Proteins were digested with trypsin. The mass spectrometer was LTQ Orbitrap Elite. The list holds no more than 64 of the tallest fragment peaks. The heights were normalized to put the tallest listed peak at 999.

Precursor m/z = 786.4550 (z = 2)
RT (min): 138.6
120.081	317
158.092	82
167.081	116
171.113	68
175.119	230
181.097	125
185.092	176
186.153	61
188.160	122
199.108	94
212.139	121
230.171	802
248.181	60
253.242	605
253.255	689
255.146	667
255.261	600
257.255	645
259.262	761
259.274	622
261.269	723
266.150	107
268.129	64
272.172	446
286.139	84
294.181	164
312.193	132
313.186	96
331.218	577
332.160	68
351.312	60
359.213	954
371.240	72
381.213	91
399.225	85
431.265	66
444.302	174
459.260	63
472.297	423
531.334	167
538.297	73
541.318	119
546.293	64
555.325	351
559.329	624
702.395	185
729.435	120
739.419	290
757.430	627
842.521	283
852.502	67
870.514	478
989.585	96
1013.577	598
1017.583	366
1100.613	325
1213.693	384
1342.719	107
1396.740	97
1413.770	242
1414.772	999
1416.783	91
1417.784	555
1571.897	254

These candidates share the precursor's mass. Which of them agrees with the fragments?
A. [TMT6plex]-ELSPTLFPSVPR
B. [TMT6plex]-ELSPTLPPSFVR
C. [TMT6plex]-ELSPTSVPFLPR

[TMT6plex]-ELSPTLFPSVPR, choice A. Counting the matched b and y ions gives 14 for A, 10 for B and 9 for C.

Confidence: confident
Peak assignments:
* 359.21 = b1
* 230.17 = tag ion
* 255.15 = y2-NH3
* 757.43 = b5
* 559.33 = b3
* 1013.58 = y9
* 331.22 = a1
* 870.51 = b6
* 272.17 = y2
* 472.30 = b2
* 1213.69 = y11
* 1017.58 = b7
* 555.33 = y5
* 1100.61 = y10
* 120.08 = immonium F
* 739.42 = b5-H2O
* 842.52 = a6
* 1571.90 = precursor
* 175.12 = y1
* 702.40 = y6
* 185.09 = int. SP
* 444.30 = a2
* 531.33 = a3
* 294.18 = int. PTL-H2O
* 312.19 = int. PTL
* 181.10 = int. PT-H2O
* 729.44 = a5
* 541.32 = b3-H2O
* 167.08 = int. SP-H2O
* 989.59 = a7
* 199.11 = int. PT
* 381.21 = int. PSVP
* 399.23 = int. LSPT
* 286.14 = int. SPT
* 158.09 = y1-NH3
* 538.30 = y5-NH3
* 371.24 = y3
* 332.16 = int. FPS
* 171.11 = int. PT-CO
* 852.50 = b6-H2O
* 268.13 = int. SPT-H2O
* 459.26 = int. PTLF